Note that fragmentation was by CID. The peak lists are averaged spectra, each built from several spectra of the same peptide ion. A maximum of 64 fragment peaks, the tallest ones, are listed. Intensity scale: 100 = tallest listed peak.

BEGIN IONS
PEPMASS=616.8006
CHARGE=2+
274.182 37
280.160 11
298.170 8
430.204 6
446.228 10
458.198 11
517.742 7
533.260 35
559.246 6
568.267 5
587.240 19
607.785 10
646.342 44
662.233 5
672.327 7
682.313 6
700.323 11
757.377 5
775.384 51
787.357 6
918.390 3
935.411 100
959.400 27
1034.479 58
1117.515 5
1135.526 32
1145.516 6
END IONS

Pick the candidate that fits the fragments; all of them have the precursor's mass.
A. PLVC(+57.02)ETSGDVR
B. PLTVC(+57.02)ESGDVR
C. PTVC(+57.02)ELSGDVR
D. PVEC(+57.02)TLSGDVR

C

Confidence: very strong
Marked peaks: 274.182 y2+, 446.228 y4+, 533.260 y5+, 646.342 y6+, 775.384 y7+, 935.411 y8+, 1034.479 y9+, 517.742 y9++, 1135.526 y10+, 568.267 y10++, 298.170 b3+, 458.198 b4+, 587.240 b5+, 700.323 b6+, 787.357 b7+, 959.400 b9+, 757.377 y7-H2O+, 918.390 y8-NH3+, 1117.515 y10-H2O+, 280.160 b3-H2O+, 682.313 b6-H2O+, 430.204 a4+, 559.246 a5+, 672.327 a6+, 607.785 precursor-H2O++